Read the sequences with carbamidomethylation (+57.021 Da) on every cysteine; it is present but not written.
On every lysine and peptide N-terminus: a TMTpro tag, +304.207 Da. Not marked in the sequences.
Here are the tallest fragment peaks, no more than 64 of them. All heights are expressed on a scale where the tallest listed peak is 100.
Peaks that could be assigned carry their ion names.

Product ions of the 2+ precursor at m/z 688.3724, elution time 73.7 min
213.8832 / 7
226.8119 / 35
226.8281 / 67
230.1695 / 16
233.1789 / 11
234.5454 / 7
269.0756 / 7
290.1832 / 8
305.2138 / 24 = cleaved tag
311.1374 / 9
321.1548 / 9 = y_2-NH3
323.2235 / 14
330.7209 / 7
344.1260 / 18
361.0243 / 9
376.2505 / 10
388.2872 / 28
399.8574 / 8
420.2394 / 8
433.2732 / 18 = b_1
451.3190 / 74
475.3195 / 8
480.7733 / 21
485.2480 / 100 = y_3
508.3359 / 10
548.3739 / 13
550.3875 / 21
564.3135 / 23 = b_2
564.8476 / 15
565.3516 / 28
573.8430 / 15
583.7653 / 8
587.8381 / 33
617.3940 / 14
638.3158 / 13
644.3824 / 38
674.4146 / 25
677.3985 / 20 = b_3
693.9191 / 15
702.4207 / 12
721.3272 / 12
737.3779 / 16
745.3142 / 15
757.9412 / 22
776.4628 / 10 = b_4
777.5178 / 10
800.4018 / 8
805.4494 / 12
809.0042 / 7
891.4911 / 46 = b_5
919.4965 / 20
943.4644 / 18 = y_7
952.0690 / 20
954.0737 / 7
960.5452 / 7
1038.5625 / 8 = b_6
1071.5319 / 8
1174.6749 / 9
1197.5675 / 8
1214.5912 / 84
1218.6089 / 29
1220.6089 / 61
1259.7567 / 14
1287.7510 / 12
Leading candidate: QMIVDFYR
Estimated confidence: 0.99
Could also be: nothing close
Mods: only the fixed ones
Molecular formula: C57[13C]7H99N13[15N]2O16S
Calculated monoisotopic mass: 1374.7290 Da
Precursor mass error: +0.9 ppm
Share of listed intensity explained: 21%
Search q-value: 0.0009
Order taken from the database: Y7-R8
Likely interfering peptide: VLRDGDTLLVQVK [z=3] - 451.32: y_1; 550.39: y_2; 777.52: y_4; 960.55: b_6; 1174.67: b_8; 1287.75: b_9

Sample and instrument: The protein sample was treated with trypsin for digestion. For these measurements the instrument was Orbitrap Fusion Lumos.